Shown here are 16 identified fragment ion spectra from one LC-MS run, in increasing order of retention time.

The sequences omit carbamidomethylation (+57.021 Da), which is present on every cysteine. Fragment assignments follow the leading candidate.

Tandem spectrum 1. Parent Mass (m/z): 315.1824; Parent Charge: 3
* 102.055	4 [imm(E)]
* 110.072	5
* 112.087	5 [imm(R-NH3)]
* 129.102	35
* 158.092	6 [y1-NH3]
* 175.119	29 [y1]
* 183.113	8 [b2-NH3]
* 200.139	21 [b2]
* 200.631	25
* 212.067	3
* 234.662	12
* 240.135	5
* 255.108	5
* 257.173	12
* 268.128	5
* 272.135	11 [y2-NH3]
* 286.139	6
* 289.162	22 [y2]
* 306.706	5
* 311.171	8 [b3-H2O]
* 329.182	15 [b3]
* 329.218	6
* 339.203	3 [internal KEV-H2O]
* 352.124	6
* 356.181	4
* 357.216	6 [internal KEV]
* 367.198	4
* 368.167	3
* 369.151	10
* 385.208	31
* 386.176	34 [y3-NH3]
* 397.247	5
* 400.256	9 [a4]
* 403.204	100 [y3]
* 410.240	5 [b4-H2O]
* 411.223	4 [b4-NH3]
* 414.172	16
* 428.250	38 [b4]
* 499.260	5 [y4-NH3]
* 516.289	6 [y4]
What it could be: {"AKEVINNR": "99%"}
Organism: Marchantia polymorpha; Observed mass: 942.525 Da

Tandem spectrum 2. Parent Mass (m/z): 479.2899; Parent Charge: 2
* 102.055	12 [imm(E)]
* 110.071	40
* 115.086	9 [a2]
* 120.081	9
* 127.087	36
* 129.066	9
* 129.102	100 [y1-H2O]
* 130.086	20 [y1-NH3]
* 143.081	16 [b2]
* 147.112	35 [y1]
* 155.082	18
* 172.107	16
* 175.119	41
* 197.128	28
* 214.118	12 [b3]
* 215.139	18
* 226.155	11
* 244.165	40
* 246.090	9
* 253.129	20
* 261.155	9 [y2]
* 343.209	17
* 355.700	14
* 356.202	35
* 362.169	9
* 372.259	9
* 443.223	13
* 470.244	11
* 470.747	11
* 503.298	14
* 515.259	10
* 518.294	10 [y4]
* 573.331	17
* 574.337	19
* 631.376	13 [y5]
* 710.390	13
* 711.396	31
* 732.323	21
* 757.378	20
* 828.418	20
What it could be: {"AAAILKENK": "99%"}
Observed mass: 956.565 Da

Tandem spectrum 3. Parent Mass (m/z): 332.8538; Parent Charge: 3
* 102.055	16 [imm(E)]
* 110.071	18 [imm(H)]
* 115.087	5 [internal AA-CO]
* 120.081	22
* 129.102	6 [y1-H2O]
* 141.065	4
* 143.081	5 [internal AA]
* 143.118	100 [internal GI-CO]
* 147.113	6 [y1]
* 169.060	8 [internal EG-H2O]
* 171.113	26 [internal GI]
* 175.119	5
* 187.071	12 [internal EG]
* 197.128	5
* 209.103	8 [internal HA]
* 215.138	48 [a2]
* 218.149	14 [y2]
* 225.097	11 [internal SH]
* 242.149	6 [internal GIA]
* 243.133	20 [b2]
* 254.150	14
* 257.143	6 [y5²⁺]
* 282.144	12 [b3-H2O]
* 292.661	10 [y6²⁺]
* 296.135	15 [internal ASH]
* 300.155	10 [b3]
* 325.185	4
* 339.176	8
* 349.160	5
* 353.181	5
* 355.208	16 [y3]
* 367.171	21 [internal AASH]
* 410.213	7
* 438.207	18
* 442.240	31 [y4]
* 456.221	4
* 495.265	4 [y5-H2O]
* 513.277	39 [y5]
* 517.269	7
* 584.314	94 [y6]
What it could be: {"LEGIAASHAK": "99%"}
Organism: Marchantia polymorpha; Observed mass: 995.540 Da

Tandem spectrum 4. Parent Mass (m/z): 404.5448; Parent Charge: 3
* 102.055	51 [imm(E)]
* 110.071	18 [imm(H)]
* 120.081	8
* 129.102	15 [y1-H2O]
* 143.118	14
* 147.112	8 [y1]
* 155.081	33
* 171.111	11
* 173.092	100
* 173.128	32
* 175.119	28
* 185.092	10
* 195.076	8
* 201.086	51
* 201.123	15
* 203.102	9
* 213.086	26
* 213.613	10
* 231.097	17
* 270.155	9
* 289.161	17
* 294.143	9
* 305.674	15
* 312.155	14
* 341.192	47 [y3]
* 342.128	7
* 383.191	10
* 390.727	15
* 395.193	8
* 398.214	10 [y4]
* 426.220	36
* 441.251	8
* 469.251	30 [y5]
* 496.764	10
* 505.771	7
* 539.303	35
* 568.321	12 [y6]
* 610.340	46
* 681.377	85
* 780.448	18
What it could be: {"IEQCLVAGGHK": "90%"}
Observed mass: 1210.613 Da
Probable second peptide in the scan: AEETVAALHNR (3+), giving y1 175.119, b2 201.086, y2 289.161, y3 426.220, y4 539.303, y5 610.340, y6 681.377, y7 780.448

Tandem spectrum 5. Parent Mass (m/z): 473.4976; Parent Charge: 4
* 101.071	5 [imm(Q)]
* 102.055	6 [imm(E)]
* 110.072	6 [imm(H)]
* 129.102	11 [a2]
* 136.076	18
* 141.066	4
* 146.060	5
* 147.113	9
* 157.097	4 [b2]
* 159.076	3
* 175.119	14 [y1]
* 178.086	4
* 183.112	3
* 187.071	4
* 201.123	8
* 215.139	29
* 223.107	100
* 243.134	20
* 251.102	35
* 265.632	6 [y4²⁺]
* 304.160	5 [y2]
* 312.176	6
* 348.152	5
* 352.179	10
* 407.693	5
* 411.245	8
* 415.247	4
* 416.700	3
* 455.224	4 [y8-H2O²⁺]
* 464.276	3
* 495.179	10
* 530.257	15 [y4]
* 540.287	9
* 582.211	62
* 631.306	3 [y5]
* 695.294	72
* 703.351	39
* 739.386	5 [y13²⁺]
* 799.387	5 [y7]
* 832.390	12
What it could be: {"VGEQSVVHKQPATPEER": "90%"}
Organism: Marchantia polymorpha; Observed mass: 1889.961 Da

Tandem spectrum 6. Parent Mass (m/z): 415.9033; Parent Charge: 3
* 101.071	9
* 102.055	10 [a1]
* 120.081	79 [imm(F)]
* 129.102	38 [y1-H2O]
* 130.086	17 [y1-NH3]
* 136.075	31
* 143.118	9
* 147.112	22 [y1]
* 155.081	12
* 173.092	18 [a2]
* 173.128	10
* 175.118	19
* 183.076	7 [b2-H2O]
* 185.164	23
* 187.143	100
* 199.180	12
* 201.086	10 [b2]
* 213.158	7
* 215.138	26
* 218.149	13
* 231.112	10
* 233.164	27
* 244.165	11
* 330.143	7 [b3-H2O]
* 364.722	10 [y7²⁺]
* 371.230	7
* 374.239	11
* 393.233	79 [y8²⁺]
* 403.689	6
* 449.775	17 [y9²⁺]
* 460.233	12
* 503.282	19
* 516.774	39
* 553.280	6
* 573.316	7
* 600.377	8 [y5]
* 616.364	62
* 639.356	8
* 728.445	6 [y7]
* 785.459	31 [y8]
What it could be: {"EAFIGGATRPVK": "99%"}
Organism: Marchantia polymorpha; Observed mass: 1244.688 Da

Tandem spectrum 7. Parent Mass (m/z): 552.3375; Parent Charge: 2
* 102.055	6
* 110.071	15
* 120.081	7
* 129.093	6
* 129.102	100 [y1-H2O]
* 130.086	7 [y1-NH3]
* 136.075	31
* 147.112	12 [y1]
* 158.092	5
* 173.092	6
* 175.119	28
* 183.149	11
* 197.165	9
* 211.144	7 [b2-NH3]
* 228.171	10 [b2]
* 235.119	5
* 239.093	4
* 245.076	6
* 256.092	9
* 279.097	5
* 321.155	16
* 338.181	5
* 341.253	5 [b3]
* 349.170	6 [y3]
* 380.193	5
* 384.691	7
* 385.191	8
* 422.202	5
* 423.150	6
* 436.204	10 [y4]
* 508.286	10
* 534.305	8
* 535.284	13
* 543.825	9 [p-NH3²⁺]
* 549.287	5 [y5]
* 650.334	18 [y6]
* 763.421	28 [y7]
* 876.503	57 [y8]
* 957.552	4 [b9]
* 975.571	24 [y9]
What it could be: {"KVILTLSSDK": "99%"}
Observed mass: 1102.660 Da

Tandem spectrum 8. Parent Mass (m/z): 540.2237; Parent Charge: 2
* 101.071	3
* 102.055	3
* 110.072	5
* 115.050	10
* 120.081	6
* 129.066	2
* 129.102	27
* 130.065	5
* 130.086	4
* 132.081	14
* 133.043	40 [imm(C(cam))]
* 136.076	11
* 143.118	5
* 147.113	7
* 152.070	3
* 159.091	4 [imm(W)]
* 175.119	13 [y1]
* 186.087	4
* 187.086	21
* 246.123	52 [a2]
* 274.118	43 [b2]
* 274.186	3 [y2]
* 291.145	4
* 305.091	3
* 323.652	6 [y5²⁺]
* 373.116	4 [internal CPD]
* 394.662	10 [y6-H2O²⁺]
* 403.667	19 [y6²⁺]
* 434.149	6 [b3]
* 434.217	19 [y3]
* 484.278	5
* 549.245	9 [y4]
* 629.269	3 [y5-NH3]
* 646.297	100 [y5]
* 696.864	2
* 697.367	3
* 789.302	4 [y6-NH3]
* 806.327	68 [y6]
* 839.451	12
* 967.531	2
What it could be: {"SWCPDCVR": "99%"}
Organism: Marchantia polymorpha; Observed mass: 1078.433 Da

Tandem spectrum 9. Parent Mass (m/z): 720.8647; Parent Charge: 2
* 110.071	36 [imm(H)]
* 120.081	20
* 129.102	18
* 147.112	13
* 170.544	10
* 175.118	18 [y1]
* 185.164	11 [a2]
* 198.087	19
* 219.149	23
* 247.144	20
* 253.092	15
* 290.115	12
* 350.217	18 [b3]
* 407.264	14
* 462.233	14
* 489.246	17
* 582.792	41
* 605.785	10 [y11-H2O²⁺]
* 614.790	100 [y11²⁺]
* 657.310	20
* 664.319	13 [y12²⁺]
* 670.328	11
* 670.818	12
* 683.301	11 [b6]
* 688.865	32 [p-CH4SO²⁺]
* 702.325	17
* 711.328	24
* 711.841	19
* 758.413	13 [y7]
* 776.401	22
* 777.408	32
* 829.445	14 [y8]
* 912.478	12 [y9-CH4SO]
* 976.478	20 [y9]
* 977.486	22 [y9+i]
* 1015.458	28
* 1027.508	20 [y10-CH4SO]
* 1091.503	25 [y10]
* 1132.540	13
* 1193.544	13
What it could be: {"LVHDM(ox)AGLELNGR": "99%"}
Organism: Marchantia polymorpha; Observed mass: 1439.715 Da

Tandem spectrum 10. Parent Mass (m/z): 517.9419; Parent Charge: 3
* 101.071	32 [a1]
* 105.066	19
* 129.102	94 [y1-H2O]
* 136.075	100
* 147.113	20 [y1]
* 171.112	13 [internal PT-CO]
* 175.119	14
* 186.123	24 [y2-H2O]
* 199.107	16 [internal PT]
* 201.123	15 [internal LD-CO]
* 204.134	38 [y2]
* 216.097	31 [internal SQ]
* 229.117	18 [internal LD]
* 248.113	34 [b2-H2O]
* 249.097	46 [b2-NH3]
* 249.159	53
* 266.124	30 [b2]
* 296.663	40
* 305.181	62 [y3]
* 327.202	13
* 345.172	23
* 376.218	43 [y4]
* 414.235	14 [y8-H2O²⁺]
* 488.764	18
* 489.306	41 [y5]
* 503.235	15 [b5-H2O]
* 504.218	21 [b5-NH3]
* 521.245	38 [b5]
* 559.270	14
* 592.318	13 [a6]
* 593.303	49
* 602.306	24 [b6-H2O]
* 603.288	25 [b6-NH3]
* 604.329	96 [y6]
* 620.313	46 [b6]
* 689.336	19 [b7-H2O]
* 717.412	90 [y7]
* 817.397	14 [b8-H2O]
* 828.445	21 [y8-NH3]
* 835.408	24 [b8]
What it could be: {"QHPTGVSQLDLATGK": "99%"}
Organism: Marchantia polymorpha; Observed mass: 1550.804 Da

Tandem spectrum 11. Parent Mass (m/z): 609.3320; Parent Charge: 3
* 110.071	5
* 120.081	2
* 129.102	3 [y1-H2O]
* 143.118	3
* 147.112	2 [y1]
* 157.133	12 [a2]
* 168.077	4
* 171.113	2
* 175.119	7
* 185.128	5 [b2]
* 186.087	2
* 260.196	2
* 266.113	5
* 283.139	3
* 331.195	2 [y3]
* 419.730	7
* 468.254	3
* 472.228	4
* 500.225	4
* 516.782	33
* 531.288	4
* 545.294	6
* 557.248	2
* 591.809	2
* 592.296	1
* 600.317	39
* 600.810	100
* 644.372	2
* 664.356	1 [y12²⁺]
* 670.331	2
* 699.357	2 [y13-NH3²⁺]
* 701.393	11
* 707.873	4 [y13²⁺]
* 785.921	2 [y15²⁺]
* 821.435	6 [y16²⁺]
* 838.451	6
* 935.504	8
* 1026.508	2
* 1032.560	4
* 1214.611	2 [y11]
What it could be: {"AIAGVSLNGTNNQVRPSK": "90%"}
Organism: Marchantia polymorpha; Observed mass: 1824.974 Da

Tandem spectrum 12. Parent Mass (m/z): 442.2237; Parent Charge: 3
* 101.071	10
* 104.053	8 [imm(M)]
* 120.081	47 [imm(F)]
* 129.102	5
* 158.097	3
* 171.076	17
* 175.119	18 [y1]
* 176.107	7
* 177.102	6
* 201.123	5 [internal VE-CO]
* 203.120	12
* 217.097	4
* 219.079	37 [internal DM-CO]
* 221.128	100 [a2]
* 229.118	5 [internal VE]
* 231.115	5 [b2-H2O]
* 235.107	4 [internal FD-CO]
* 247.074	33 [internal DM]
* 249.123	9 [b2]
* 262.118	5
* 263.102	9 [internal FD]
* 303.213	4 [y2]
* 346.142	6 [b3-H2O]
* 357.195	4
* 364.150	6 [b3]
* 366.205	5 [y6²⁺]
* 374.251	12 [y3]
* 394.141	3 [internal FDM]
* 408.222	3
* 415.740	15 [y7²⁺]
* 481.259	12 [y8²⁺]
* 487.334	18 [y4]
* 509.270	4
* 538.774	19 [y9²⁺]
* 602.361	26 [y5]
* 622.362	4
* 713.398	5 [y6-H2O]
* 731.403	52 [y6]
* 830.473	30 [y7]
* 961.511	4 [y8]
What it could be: {"TFDMVEDIAKR": "99%"}
Observed mass: 1323.649 Da

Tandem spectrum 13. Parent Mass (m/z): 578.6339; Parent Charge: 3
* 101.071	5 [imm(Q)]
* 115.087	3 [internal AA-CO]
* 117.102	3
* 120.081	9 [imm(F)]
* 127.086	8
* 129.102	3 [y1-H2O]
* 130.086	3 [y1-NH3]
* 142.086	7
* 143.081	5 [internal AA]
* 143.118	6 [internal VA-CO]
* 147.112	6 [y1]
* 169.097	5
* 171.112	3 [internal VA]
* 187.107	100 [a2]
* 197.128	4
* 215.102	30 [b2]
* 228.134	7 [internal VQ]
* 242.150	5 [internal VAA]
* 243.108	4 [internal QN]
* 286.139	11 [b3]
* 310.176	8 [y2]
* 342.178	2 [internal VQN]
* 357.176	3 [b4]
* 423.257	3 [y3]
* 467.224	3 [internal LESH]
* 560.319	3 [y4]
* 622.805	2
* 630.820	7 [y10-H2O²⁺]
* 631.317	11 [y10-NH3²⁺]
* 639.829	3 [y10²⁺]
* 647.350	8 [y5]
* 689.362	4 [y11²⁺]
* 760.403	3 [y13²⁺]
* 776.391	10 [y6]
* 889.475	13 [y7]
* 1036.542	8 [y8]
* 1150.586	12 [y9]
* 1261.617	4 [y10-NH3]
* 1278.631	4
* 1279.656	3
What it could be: {"DVAAVQNFLESHLYK": "99%"}
Organism: Marchantia polymorpha; Observed mass: 1732.880 Da

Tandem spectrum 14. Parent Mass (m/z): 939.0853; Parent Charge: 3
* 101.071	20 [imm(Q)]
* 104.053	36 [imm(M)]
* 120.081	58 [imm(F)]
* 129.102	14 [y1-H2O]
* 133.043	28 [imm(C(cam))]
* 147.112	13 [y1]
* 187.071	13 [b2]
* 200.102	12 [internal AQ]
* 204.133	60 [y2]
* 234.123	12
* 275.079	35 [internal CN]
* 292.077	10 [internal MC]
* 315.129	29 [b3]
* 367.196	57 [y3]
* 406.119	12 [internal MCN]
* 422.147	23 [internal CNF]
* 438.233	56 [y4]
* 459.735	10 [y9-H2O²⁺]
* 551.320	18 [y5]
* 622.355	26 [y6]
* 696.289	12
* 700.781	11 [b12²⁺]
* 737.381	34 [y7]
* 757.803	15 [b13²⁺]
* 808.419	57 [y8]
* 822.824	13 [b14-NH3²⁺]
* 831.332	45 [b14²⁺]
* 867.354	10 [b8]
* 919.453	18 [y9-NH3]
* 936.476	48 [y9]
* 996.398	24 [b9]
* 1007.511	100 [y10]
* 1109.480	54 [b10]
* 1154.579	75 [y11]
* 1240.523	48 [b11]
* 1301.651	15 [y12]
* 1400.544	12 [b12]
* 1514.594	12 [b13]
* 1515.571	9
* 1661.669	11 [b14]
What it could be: {"GEQVSNHDELMCNFFAQADALAYGK": "99%"}
Observed mass: 2814.234 Da

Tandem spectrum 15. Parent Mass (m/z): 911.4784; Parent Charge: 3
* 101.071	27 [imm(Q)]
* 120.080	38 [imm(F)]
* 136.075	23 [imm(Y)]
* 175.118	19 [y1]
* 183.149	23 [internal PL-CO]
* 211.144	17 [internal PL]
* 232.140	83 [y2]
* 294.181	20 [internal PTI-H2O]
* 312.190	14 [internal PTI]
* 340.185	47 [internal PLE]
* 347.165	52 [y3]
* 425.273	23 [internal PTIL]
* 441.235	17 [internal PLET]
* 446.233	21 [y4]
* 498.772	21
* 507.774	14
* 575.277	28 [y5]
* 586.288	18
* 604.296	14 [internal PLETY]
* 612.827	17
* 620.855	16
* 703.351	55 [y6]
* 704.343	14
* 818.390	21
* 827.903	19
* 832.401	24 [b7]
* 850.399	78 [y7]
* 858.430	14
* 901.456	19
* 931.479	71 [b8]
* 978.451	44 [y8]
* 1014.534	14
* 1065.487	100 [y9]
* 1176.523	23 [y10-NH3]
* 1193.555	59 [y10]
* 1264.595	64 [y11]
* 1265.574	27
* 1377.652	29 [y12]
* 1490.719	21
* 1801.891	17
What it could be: {"LDPLETYVPTILLAQSQFQEVDGR": "99%"}
Observed mass: 2731.413 Da

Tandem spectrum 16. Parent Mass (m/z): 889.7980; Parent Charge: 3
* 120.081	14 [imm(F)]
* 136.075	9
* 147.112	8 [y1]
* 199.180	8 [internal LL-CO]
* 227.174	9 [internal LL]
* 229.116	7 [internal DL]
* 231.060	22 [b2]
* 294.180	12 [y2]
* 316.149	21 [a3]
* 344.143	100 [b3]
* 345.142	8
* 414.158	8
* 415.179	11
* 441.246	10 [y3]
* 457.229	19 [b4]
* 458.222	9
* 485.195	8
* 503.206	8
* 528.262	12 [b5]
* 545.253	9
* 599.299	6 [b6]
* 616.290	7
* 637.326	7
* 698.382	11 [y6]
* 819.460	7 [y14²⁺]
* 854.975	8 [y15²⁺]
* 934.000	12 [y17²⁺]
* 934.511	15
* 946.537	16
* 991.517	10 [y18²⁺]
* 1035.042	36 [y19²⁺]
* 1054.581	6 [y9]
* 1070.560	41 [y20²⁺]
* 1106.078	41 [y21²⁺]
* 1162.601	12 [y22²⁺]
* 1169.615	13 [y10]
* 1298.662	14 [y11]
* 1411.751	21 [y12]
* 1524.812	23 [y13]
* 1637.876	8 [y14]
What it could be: {"DDLLAASDGTAIILEDLKDSGIFFK": "99%"}
Organism: Marchantia polymorpha; Observed mass: 2666.372 Da

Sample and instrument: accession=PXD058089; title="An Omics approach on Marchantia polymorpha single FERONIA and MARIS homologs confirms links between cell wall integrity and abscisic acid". Species of origin: Marchantia polymorpha. Experimental condition: run type: fraction series; material: thallus with rhizoids; pooled conditions: Tak-1, Tak-2, Mpfer-1, Mpmri-1; extract: strong cation exchange fractionation; fraction: SCX fraction 8. Digestion was done with trypsin. Fragmentation: HCD; instrument: Q Exactive Plus.